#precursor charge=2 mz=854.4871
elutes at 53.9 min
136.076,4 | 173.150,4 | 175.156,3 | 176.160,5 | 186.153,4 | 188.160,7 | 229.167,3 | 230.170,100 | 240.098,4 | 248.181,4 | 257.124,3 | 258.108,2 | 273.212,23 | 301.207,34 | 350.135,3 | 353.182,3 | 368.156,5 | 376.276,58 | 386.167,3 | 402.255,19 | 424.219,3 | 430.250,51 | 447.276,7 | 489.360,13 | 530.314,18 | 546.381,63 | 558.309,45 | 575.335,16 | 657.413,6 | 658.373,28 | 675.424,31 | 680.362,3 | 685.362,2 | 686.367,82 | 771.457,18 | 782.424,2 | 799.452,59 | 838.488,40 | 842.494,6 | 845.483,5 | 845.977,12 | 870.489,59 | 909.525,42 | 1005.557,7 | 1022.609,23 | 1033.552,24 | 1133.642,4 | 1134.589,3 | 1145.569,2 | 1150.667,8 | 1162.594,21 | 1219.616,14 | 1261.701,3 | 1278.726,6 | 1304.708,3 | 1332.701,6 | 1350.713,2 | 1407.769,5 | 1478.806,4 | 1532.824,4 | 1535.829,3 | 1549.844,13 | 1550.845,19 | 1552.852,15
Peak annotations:
376.276 y1 +K(tmt)
489.360 y2 +L
546.381 y3 +G
675.424 y4 +E
838.488 y5 +Y
909.525 y6 +A
1022.609 y7 +L
1150.667 y8 +Q
1278.726 y9 +Q
1407.769 y10 +E
301.207 b1 +(tmt)-A
430.250 b2 +E
558.309 b3 +Q
686.367 b4 +Q
799.452 b5 +L
870.489 b6 +A
1033.552 b7 +Y
1162.594 b8 +E
1219.616 b9 +G
1332.701 b10 +L
657.413 y4-H2O
1133.642 y8-NH3
1261.701 y9-NH3
782.424 b5-NH3
1145.569 b8-NH3
273.212 a1
402.255 a2
530.314 a3
658.373 a4
771.457 a5
842.494 a6
1005.557 a7
1304.708 a10
845.483 precursor-H2O 2+
845.977 precursor-NH3 2+
240.098 internal-EQ-H2O
257.124 internal-QQ
258.108 internal-EQ
350.135 internal-YEG
368.156 internal-EQQ-H2O
386.167 internal-EQQ
136.076 immonium Y
230.170 intact tag
Proposed peptide: (tmt)-AEQQLAYEGLK(tmt) - firm
Modifications: a TMT 6/10/11-plex tag on the N-terminus and a TMT 6/10/11-plex tag on K11
Theoretical neutral mass: 1706.9609 Da
Precursor error: -0.7 ppm
Cleavages seen: 10 of 10
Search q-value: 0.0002
Protein match: Short stop, isoform H (shot, A1Z9J3)
Residues: 5519-5529
Measured neutral mass: 1706.960 Da
Order not shown by the fragments: none

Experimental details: The sample originates from Drosophila melanogaster. Recorded for this sample: run type: fraction series; strain: w1118; material: thorax (skeletal muscle), male; mixed conditions: age 1 week and 8 weeks; fraction: 11. Cleaved with trypsin. Precursors were fragmented using HCD; instrument: Orbitrap Fusion.